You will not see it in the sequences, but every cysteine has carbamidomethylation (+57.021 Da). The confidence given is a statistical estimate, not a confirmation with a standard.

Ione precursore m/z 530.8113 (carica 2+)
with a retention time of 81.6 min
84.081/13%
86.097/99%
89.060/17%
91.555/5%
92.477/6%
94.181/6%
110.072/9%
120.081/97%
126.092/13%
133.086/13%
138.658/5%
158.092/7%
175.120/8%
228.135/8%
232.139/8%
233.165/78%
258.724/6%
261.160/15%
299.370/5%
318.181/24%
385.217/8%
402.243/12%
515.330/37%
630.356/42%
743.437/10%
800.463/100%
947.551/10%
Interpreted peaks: 175.120 is y1 +R; 232.139 is y2 +G; 402.243 is y3 +K[Acetyl]; 515.330 is y4 +I; 630.356 is y5 +D; 743.437 is y6 +L; 800.463 is y7 +G; 261.160 is b2 +LF; 318.181 is b3 +G; 158.092 is y1-NH3; 385.217 is y3-NH3; 233.165 is a2; 228.135 is internal K[Acetyl]G; 86.097 is immonium L/I; 120.081 is immonium F; 126.092 is immonium K(ac)-NH3
Matches: {"LFGLDIK[Acetyl]GR": 0.99}
Calculated monoisotopic mass: 1059.6077 Da
Precursor mass error: +0.3 ppm
Share of listed intensity explained: 85%
Backbone bonds with an ion: 7 of 8
Protein: Mitochondrial amidoxime reducing component 2 (Mtarc2, Q922Q1)
Residues: 150-158
Taxon: Mus musculus
Precursor neutral mass: 1059.608 Da
Stretches of unproven order: L1-F2

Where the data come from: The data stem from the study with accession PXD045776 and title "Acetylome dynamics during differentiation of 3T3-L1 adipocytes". The sample material stems from Mus musculus. Protease used: trypsin. Analysis was carried out on Q Exactive HF.